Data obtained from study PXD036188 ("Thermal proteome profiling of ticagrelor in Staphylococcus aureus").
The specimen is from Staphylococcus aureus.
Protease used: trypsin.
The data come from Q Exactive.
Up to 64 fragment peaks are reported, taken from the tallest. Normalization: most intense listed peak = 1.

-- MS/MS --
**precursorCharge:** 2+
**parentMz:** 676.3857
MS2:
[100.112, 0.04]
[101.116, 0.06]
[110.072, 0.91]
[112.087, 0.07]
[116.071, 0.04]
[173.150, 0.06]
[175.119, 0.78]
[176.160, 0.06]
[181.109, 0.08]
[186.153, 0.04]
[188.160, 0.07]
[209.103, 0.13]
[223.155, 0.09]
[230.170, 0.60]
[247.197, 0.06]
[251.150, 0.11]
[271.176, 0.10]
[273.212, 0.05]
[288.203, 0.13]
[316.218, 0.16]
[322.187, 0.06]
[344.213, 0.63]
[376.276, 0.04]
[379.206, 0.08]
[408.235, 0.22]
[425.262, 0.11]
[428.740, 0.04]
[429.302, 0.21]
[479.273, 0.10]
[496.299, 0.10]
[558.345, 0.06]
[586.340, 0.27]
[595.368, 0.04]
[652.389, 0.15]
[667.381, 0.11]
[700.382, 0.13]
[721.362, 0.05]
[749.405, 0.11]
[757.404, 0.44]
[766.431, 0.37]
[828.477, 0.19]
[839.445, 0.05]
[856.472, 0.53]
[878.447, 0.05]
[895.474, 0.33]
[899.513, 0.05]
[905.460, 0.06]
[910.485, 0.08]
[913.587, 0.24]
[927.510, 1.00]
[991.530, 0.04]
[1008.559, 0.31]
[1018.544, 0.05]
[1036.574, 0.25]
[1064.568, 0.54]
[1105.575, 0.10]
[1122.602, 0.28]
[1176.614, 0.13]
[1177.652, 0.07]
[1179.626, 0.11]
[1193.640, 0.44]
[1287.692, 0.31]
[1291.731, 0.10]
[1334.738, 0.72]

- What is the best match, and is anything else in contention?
  (tmt)-NIENGVAHIR (prob. 0.99)

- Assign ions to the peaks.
  y1: 175.12
y2: 288.20
y3: 425.26
y4: 496.30
y5: 595.37
y6: 652.39
y7: 766.43
y8: 895.47
y9: 1008.56
b1: 344.21
b3: 586.34
b4: 700.38
b5: 757.40
b6: 856.47
b7: 927.51
b8: 1064.57
b9: 1177.65
y2-NH3: 271.18
y3-NH3: 408.24
y4-NH3: 479.27
y7-NH3: 749.41
y8-NH3: 878.45
y9-NH3: 991.53
b6-NH3: 839.45
b7-NH3: 910.49
a1: 316.22
a2: 429.30
a3: 558.35
a6: 828.48
a7: 899.51
a8: 1036.57
p-H2O(2+): 667.38
AH-CO internal: 181.11
AH internal: 209.10
HI-CO internal: 223.16
HI internal: 251.15
AHI internal: 322.19
imm H: 110.07
imm R-NH3: 112.09
whole tag: 230.17

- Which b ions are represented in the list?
  b1, b3, b4, b5, b6, b7, b8 and b9.

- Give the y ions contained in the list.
  y1, y2, y3, y4, y5, y6, y7, y8 and y9.